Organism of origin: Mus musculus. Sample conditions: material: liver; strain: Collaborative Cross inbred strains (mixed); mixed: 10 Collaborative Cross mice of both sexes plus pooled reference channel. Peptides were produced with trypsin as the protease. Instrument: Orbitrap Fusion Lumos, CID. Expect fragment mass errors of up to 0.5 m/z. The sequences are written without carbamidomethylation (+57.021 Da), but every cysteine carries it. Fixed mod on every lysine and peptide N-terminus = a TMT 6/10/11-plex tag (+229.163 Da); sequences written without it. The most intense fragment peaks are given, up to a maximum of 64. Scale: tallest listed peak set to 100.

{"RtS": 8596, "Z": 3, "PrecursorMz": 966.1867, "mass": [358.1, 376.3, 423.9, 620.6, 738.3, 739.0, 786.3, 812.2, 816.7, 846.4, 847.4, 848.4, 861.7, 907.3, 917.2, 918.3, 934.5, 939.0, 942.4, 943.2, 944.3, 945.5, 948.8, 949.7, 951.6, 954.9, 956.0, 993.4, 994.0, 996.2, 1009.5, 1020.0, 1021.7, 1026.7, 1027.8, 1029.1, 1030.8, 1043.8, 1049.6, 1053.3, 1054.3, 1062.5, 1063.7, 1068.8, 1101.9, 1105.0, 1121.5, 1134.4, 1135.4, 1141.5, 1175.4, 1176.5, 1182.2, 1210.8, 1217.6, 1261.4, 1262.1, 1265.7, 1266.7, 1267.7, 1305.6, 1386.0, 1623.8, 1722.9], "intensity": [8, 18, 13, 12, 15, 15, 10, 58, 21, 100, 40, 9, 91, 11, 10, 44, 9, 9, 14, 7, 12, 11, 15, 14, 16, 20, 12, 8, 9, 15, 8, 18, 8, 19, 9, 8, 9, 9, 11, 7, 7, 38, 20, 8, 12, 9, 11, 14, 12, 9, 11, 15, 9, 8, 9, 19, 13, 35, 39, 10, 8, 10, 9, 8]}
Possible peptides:
1. TWGLFDGQMPLFVITDPEMIK [90%]
Mods: only the fixed ones
Chemical formula: C130[13C]8H212N26[15N]2O35S2
Mass error: +2.1 ppm
Explained intensity: 51%
Backbone bonds with an ion: 9 of 20
Neutral mass: 2895.538 Da
Order not fixed by the main ion series: T1-Q8, P10-L11, T15-D16, P17-E18, M19-I20
Assignments: 376.3: y1, 423.9: y5^2, 620.6: y3, 738.3: b11^2, 812.2: b12^2, 816.7: y12^2, 846.4: y5, 847.4: y5 13C, 861.7: b13^2, 918.3: b14^2, 1062.5: y7, 1063.7: y7 13C, 1134.4: b8, 1135.4: b8 13C, 1175.4: y8, 1261.4: b20^2, 1265.7: b9